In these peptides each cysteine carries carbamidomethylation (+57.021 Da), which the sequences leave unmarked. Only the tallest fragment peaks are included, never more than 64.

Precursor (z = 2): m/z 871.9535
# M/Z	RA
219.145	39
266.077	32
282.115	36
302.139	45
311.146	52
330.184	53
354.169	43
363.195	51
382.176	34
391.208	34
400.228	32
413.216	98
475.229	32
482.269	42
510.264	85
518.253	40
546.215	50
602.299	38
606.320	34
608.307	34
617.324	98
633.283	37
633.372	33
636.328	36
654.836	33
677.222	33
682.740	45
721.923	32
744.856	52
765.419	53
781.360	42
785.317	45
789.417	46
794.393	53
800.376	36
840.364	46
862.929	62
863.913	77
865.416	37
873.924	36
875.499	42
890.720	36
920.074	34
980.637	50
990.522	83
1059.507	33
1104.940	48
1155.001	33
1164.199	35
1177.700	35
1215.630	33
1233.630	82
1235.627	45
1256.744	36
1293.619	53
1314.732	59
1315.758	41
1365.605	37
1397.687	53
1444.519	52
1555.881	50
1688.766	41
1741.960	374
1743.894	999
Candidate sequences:
1. KAFYPEEISSMVLTK | 0.60
Fragment assignments:
- y7, 765.42
- y11, 1233.63
- y11²⁺, 617.32
- b4, 510.26
- b7, 865.42
- y9-NH3, 990.52
- y11-H2O, 1215.63
- y11-H2O²⁺, 608.31
- b3-NH3, 330.18

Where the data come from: Source organism: Mus musculus. The study asks how loss of the transmembrane protein TMEM232 causes immotile, malformed sperm and male infertility in mice. Sperm from caudal epididymides of three Tmem232 knockout and three wild-type adult mice were compared by TMT-labelled quantitative proteomics. Recorded for this sample: material: sperm from caudal epididymis; time: 8 weeks old; multiplexed genotypes: Tmem232 knockout and wild type. The peptides come from proteins digested with trypsin. The spectra were recorded on timsTOF Pro. The software merged each recognised isotope cluster into one peak at charge 1.